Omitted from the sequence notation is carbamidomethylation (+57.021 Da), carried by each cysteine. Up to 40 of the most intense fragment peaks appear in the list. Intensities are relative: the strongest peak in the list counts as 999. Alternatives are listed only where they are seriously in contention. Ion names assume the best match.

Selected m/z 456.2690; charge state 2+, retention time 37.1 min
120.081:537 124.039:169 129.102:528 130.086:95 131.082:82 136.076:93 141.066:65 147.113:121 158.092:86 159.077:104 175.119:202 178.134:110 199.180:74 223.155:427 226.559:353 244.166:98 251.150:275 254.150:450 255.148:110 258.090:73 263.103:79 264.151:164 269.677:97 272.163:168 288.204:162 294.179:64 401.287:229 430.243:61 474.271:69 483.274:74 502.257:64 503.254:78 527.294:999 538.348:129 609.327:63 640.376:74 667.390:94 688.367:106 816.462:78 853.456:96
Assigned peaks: 175.119 (y1), 430.243 (y4), 527.294 (y5), 264.151 (y5 2+), 159.077 (b2), 272.163 (b3), 640.376 (b7), 158.092 (y1-NH3), 255.148 (y2-NH3), 141.066 (b2-H2O), 254.150 (b3-H2O), 131.082 (a2), 244.166 (a3)
Ranking: {"ASLLPGTPR": "99%"}
Molecular formula: C40H70N12O12
Calculated monoisotopic mass: 910.5236 Da
Precursor error: -0.2 ppm
Explained intensity: 38%
Bonds covered: 6 of 8
Order taken from the database: A1-S2, G6-T7
Probable second peptide in the scan: HIFDADEHIIR/3 at m/z 455.90, with 251.150 (b2), 288.204 (y2), 401.287 (y3), 538.348 (y4), 667.390 (y5), 853.456 (y7)

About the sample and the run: The sample material stems from Fomitopsis pinicola. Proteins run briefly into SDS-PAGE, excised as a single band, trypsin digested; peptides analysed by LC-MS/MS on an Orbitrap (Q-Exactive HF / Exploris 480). Digestion protease: trypsin. The instrument in this experiment was Orbitrap Exploris 480.